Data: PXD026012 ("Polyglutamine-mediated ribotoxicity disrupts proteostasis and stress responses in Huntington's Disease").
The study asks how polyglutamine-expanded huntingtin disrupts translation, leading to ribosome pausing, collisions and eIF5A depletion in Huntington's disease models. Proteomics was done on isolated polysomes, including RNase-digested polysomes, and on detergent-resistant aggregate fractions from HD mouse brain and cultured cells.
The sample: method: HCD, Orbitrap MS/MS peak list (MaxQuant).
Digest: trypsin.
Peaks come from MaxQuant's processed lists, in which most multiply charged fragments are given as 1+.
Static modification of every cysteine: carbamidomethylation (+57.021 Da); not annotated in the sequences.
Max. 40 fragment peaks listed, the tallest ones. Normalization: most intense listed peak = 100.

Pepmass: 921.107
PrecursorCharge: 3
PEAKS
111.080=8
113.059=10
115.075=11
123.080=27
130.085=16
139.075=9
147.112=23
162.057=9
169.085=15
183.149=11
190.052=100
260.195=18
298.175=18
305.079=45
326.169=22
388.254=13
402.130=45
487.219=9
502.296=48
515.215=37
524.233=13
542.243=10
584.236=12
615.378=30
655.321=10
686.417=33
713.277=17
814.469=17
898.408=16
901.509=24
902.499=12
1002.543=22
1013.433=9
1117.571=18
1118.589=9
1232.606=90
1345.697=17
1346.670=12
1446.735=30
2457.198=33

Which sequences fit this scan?
(+42.01)-M(+15.99)DPLSELQDDLTLDDTSQALNQLK
Match confidence: 99%

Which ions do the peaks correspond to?
ion	m/z
y1-NH3+	130.085
y1+	147.112
a1+	162.057
b1+	190.052
y2+	260.195
int. PLS	298.175
b2+	305.079
int. DPL	326.169
y3+	388.254
b3+	402.130
a4+	487.219
y4+	502.296
b4+	515.215
b5-H2O+	584.236
y5+	615.378
y6+	686.417
b6-H2O+	713.277
y7+	814.469
y8+	901.509
y9+	1002.543
y10+	1117.571
y11+	1232.606
y12+	1345.697
y13+	1446.735

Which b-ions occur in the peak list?
b1, b2, b3 and b4.